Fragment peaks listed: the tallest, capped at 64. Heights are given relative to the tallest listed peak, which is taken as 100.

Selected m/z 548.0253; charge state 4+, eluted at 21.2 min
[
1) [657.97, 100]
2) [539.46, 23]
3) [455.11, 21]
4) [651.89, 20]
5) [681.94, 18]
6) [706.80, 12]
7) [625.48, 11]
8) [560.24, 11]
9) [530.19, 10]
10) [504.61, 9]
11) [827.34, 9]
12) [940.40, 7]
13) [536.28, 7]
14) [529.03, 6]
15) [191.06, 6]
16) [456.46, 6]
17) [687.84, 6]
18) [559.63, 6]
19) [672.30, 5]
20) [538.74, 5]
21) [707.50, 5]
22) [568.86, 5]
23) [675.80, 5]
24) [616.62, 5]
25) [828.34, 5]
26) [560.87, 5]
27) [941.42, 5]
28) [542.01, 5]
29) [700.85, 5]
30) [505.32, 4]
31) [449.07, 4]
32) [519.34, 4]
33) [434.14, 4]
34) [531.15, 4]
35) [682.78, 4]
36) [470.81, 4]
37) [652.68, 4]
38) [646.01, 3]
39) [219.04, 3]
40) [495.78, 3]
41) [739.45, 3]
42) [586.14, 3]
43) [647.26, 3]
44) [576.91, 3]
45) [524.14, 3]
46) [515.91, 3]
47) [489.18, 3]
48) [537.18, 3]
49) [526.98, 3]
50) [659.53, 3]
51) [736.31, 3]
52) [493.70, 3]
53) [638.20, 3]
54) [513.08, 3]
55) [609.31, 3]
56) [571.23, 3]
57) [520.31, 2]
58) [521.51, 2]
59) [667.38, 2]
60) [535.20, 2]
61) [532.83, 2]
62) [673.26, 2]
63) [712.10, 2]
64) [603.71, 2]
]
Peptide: AFYRSSDLIQHQATHTGEK
Conf.: 0.99
Modified residues: none
Monoisotopic mass: 2188.0661 Da
Explained intensity: 54%
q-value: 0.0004
Neutral mass: 2188.072 Da
Fragment assignments: 191.06 a_2, 219.04 b_2, 434.14 y_4, 455.11 y_12+++, 504.61 y_9++, 560.24 y_10-NH3++ or y_10-H2O++, 568.86 y_10++, 571.23 y_5, 625.48 y_11++, 657.97 y_17+++, 672.30 y_6, 673.26 y_6 isotope, 681.94 y_12++ or b_18+++, 706.80 y_18+++, 739.45 y_13++, 827.34 b_7, 828.34 b_7 isotope, 940.40 b_8, 941.42 b_8 isotope

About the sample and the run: The sample: run type: standard; material: synthetic tryptic peptide pool. Instrument: Orbitrap Fusion ETD, CID. Fragment tolerance: 0.5 m/z. The sample consists of synthetic peptides.